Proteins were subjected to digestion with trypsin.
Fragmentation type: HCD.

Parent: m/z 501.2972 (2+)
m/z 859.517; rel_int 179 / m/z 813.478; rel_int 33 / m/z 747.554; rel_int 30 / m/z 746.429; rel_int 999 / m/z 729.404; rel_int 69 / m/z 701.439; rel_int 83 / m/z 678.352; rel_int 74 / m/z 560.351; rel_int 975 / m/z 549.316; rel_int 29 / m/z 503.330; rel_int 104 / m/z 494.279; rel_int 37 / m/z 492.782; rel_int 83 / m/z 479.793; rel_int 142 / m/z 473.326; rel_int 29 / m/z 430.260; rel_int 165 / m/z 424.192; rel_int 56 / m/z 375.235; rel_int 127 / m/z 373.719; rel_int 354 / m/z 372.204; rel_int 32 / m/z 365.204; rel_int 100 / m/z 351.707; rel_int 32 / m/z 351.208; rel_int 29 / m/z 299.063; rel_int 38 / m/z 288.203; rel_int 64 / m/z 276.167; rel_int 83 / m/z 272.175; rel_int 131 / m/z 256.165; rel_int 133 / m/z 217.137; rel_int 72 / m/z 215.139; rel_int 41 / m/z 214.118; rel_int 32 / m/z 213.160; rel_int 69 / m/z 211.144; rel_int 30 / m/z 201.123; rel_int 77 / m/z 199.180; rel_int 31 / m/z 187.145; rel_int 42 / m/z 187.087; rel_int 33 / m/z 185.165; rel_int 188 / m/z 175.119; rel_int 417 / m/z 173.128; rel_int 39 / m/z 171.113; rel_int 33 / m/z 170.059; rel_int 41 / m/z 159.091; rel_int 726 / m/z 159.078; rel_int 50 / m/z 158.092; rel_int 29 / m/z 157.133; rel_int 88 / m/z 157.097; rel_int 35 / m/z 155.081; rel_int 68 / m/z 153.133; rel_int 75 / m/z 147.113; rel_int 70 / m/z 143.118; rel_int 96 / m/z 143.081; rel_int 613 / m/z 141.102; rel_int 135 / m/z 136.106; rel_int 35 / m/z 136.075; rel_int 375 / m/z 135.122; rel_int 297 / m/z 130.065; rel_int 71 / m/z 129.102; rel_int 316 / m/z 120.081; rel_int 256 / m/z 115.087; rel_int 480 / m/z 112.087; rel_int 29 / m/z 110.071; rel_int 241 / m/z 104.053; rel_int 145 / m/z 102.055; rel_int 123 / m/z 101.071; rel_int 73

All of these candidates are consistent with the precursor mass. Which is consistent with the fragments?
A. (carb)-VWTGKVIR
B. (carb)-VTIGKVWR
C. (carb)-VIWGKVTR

The answer is C.

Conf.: near certain
Peak identities: 746.429 -> y6 | 560.351 -> y5 | 159.091 -> immonium W | 143.081 -> b1 | 115.087 -> a1 | 175.119 -> y1 | 373.719 -> y6^2 | 859.517 -> y7 | 430.260 -> y7^2 | 256.165 -> b2 | 375.235 -> y3 | 503.330 -> y4 | 365.204 -> y6-17^2 | 492.782 -> prec-17^2 | 276.167 -> y2 | 201.123 -> int(VT) | 729.404 -> y6-17 | 173.128 -> int(VT-28) | 372.204 -> int(WGK) | 112.087 -> immonium R-17 | 158.092 -> y1-17